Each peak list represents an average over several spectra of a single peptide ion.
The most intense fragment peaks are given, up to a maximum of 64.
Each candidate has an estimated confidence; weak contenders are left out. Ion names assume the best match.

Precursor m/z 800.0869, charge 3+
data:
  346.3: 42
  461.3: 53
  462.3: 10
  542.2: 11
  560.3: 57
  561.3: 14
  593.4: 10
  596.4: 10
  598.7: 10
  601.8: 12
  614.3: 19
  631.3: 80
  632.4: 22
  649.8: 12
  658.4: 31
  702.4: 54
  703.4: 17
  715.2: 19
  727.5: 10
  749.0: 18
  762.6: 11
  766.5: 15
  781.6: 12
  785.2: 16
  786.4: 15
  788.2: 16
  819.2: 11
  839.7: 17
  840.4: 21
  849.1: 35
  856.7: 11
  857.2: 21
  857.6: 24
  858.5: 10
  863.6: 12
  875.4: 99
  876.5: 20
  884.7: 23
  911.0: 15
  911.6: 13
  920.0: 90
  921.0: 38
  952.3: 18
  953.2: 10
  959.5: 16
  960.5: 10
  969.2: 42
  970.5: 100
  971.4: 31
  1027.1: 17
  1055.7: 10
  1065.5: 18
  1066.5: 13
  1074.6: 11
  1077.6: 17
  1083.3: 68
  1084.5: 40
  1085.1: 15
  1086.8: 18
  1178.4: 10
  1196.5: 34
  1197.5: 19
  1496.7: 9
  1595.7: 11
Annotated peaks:
y3 +GNR: 346.3
y4 +D: 461.3
y5 +V: 560.3
y6 +A: 631.3
y7 +A: 702.4
y10 +GVT: 959.5
y11 +D: 1074.6
y12(2+) +Q: 601.8
y13(2+) +L: 658.4
y14(2+) +L: 715.2
y21(2+): 1086.8
b8: 857.6
b9 +L: 970.5
b11 +LL: 1196.5
b11(2+): 598.7
b14 +QDG: 1496.7
b14(2+): 749.0
b15 +V: 1595.7
b16(2+) +T: 849.1
b17(2+) +A: 884.7
b18(2+) +A: 920.0
b20(2+) +VD: 1027.1
y6-NH3: 614.3
y15-H2O(2+): 762.6
y16-H2O(2+): 819.2
y21-H2O(2+): 1077.6
b10-H2O: 1065.5
b17-H2O(2+): 875.4
b18-H2O(2+): 911.0
y5-H2O or b10(2+): 542.2
b21(2+) or a10: 1055.7
y4 13C: 462.3
y5 13C: 561.3
y6 13C: 632.4
y7 13C: 703.4
b8 13C: 858.5
y10 13C: 960.5
b9 13C: 971.4
b10-H2O 13C: 1066.5
b11 13C: 1197.5
Best hit: LLSEGDELLLLQDGVTAAVDGNR - confident, 99%
PTMs: none
Explained intensity: 70%
Backbone bonds with an ion: 14 of 22
From protein: Protein TusB (tusB, P45530)
Organism: Escherichia coli

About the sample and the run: Sample organism: Escherichia coli. The peptide ions were fragmented by CID. Fragments were measured at unit resolution, so match them within 0.5 m/z.